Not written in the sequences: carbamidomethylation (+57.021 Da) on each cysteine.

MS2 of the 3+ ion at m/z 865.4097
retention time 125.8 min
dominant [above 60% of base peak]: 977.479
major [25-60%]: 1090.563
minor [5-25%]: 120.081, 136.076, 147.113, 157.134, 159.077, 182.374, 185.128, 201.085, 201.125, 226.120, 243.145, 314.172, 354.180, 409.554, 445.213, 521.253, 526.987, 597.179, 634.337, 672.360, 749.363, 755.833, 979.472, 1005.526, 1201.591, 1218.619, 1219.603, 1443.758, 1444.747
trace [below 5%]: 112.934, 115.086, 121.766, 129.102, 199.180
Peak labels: y4 = 521.253, y5 +L = 634.337, y6 +D = 749.363, y8 +ID = 977.479, y9 +I = 1090.563, y10 +Q = 1218.619, b2 +AI = 185.128, b3 +E = 314.172, b4 +M = 445.213, y10-NH3 = 1201.591, a2 = 157.134, int PQ = 226.120, int PQQ = 354.180, Imm-Y = 136.076
Candidate sequences: {"AIEMVEEGYEPQQIIDDLTNMR": 0.90}
Molecular formula: C110H176N28O40S2 | Theoretical neutral mass: 2593.2040 Da | Share of listed intensity explained: 63% | Bond coverage: 9 of 21

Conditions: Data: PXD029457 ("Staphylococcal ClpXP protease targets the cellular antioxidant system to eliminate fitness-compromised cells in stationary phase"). The analysed material came from Staphylococcus aureus. The peptides result from digestion with trypsin. Instrument for these spectra: Orbitrap Fusion Lumos.